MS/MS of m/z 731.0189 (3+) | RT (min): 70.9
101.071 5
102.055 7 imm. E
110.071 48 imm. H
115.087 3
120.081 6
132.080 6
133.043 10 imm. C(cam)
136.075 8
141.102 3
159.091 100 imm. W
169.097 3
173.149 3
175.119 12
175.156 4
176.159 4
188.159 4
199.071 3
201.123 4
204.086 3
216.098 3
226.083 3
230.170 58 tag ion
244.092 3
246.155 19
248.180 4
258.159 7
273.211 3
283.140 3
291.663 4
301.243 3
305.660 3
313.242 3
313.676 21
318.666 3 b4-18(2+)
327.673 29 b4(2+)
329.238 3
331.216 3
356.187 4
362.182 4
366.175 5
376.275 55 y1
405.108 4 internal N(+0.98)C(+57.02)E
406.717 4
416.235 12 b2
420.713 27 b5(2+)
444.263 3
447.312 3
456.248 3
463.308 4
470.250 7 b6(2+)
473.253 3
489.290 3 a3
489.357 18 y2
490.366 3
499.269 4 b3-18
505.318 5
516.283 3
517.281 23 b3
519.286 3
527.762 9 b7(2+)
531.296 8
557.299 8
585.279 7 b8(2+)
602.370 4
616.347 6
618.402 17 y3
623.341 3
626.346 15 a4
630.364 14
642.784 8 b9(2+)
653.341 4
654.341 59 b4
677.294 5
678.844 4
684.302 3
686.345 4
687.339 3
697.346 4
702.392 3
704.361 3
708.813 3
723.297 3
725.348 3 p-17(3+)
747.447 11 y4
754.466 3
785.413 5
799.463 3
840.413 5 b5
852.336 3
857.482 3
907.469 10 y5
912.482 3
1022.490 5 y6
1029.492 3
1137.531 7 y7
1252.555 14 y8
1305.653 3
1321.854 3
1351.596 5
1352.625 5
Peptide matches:
1) (+229.16)-GETHWVDDN(+0.98)C(+57.02)EEIK(+229.16) 99%
Error: +2.0 ppm
Matched intensity: 64%
Bonds covered: 12 of 13
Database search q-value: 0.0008
Protein: Autotaxin (ENPP2, A0A8C0YTW1)
Residues whose order the peaks leave open: G1-E2

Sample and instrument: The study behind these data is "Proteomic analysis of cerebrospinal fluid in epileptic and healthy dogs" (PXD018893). Derived from Canis lupus familiaris. Sample conditions: material: cerebrospinal fluid. For digestion, trypsin was used. The mass spectrometer used for acquisition was Q Exactive Plus.